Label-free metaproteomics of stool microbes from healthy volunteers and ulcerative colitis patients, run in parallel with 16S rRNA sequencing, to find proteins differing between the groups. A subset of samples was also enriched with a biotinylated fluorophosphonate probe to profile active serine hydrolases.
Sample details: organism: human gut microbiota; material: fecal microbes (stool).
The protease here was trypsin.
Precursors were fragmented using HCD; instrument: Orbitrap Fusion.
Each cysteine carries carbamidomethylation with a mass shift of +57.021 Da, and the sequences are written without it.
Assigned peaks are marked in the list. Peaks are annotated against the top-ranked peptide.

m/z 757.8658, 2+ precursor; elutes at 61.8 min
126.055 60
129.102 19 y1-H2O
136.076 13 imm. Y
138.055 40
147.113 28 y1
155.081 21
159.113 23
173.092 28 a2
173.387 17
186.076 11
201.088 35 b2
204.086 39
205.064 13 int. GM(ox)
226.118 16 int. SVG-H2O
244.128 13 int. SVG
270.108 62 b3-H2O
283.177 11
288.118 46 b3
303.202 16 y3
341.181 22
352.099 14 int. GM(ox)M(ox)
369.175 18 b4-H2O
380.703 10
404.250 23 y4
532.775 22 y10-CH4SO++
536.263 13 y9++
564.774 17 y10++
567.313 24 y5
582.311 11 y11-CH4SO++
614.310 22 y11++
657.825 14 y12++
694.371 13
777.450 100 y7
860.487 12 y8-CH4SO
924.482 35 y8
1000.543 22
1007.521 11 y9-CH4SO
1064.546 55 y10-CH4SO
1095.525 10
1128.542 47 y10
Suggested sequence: AESVGM(ox)M(ox)PIYTGVK
Match confidence: confident
Formula: C65H107N15O22S2
Calculated monoisotopic mass: 1513.7157 Da
Error: +0.9 ppm
Matched intensity: 71%
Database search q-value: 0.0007
Measured neutral mass: 1513.717 Da
Stretches of unproven order: A1-E2, P8-I9, G12-V13